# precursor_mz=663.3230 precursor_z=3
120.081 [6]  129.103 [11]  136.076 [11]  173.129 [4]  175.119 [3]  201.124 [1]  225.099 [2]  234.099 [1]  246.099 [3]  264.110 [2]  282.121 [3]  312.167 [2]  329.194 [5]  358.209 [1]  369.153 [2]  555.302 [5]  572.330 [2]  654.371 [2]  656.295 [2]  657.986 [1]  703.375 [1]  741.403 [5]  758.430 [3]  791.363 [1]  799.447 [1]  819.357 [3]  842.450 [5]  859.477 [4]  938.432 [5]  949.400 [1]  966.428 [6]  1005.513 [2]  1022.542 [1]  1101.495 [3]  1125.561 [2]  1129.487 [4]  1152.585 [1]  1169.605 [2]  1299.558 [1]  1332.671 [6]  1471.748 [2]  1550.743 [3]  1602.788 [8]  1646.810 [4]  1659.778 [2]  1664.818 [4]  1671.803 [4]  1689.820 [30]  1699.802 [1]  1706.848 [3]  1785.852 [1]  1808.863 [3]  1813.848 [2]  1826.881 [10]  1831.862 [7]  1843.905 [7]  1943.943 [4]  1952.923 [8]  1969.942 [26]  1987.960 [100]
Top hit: GSHSMRYFYTSVSRPGR (99%)
Modified residues: none
Chemical formula: C86H130N28O25S
Calculated mass: 1986.9483 Da
Mass error: -0.5 ppm
Share of listed intensity explained: 74%
Bond coverage: 11 of 16
From protein: HLA class I histocompatibility antigen, B alpha chain (HLA-B, P01889)
Protein positions: 25-41
Organism: Homo sapiens
Neutral mass: 1986.947 Da
Stretches of unproven order: G1-S2, M5-R6, S11-V12, S13-R14, P15-G16
Peak assignments:
- 120.081: imm. F
- 136.076: imm. Y
- 175.119: y1
- 225.099: int(SH)
- 264.110: b3-H2O
- 282.121: b3
- 312.167: y3-NH3
- 329.194: y3
- 369.153: b4
- 555.302: y5-NH3
- 572.330: y5
- 654.371: y6-NH3
- 656.295: b6
- 741.403: y7-NH3
- 758.430: y7
- 791.363: a7
- 819.357: b7
- 842.450: y8-NH3
- 859.477: y8
- 938.432: a8
- 949.400: b8-NH3
- 966.428: b8
- 1005.513: y9-NH3
- 1022.542: y9
- 1101.495: a9
- 1129.487: b9
- 1152.585: y10-NH3
- 1169.605: y10
- 1299.558: b11-H2O
- 1332.671: y11
- 1471.748: y12-NH3
- 1602.788: y13-NH3
- 1659.778: b14
- 1689.820: y14-NH3
- 1706.848: y14
- 1785.852: a16
- 1813.848: b16
- 1826.881: y15-NH3
- 1843.905: y15
- 1987.960: prec

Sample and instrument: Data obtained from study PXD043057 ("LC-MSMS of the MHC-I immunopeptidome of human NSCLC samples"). organism=Homo sapiens. Proteogenomic study of the MHC class I immunopeptidome of primary non-small cell lung cancer tumors, using sample-specific RNA-seq databases to identify MHC I-associated peptides and classify them as mutated or unmutated tumor antigens. All runs are tumor samples from individual patients, some injected twice, with no treatment or control groups. Experimental condition: material: lung tumor tissue; clinical group: non-small cell lung carcinoma; extract: MHC class I immunoprecipitation (W6/32), eluted peptides. The analysis was done without digesting the sample with a protease. These spectra were measured on orbitrap.